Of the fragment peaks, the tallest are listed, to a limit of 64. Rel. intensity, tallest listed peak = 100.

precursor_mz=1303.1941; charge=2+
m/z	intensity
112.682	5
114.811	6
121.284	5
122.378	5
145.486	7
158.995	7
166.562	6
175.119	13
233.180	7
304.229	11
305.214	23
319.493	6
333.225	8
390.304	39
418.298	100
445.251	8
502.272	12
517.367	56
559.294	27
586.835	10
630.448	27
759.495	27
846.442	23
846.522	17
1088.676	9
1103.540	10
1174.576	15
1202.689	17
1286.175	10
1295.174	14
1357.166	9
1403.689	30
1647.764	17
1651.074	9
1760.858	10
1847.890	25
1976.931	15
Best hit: (+304.21)-IVLESLQDTQAQESTVGGGVNR (prob. 99%)
Modifications: a TMTpro tag on the N-terminus; Precursor error: +2.2 ppm; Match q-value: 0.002; From protein: Collagen alpha-1(XIV) chain (Col14a1, Q80X19); Location: 951-972; Protein's organism: Mus musculus; Precursor neutral mass: 2604.374 Da
Identified fragments: 175.119 = y1; 445.251 = y4; 502.272 = y5; 559.294 = y6; 846.442 = y9; 1103.540 = y11; 1174.576 = y12; 1403.689 = y14; 418.298 = b1; 517.367 = b2; 630.448 = b3; 759.495 = b4; 846.522 = b5; 1202.689 = b8; 390.304 = a1; 305.214 = whole tag

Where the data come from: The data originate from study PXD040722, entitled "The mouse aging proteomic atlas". The sample derives from Mus musculus. Conditions of this sample: strain: C57BL/6J; genotype: wild type; mixed in run: ages 6, 15, 24 and 30 months. Proteolytic enzyme: trypsin. The mass spectrometer was Orbitrap Fusion Lumos.